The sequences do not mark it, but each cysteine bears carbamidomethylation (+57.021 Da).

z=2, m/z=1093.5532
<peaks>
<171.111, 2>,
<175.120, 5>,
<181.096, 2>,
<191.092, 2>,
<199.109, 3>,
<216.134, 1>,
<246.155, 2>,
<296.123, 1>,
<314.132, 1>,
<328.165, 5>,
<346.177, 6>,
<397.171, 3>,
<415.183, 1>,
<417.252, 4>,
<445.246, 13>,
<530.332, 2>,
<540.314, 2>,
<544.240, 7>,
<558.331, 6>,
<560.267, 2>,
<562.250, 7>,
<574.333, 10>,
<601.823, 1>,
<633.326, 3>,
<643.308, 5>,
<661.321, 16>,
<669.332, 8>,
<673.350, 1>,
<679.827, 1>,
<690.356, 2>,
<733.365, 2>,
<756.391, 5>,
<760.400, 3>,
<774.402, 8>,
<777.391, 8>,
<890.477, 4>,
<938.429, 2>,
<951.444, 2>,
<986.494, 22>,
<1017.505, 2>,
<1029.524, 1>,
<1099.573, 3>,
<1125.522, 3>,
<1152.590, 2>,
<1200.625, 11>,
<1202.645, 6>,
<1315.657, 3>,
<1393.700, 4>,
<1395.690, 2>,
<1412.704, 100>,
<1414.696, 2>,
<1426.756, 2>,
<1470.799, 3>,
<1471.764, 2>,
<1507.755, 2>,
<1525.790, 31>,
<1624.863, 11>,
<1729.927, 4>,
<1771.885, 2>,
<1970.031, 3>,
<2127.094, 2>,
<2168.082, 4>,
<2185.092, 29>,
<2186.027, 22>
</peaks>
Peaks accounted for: 175.12 y(1) | 246.16 y(2) | 574.33 y(5) | 760.40 y(7) | 1099.57 y(10) | 1315.66 y(12) | 1412.70 y(13) | 1525.79 y(14) | 1624.86 y(15) | 1970.03 y(18) | 314.13 b(3) | 415.18 b(4) | 562.25 b(5) | 661.32 b(6) | 774.40 b(7) | 986.49 b(9) | 1200.63 b(11) | 1395.69 y(13)-17 | 1507.76 y(14)-18 | 296.12 b(3)-18 | 397.17 b(4)-18 | 544.24 b(5)-18 | 643.31 b(6)-18 | 756.39 b(7)-18 | 633.33 a(6) | 171.11 PT-28 internal | 181.10 PT-18 internal | 199.11 PT internal | 328.17 PTF-18 internal | 346.18 PTF internal | 445.25 PTFV internal | 558.33 PTFVL internal
Candidate sequences:
* TDPTFVLPDTIPEADKAEAR [99%]
Mods: none | Explained intensity: 69% | Backbone bonds with an ion: 14 of 19 | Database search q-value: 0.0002 | Source protein: N-acetyltransferase domain-containing protein (SRIMR7_17920, A0ABY3Z245) | Protein's organism: Streptomyces rimosus | Residues the ladder does not order: T1-D2, P12-E13, A14-D15, K16-E18

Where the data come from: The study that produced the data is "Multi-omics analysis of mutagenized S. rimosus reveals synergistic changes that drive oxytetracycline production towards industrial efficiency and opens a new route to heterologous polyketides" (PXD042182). The sample originates from Streptomyces rimosus subsp. rimosus. Multi-omics comparison of wild-type Streptomyces rimosus with a classical-mutagenesis oxytetracycline hyperproducer, and a derivative in which the oxytetracycline cluster was deleted, grown in mannitol minimal medium. Label-free proteomes were taken during the oxytetracycline production phase (24 h) in biological triplicates. The runs here are MaxQuant peak-list partitions that each contain spectra from all samples. Conditions of this sample: material: cells. Cleaved with trypsin. The mass spectrometer was Q Exactive HF. Multiply charged fragments may be listed at their singly charged m/z, since the data were charge-deconvoluted.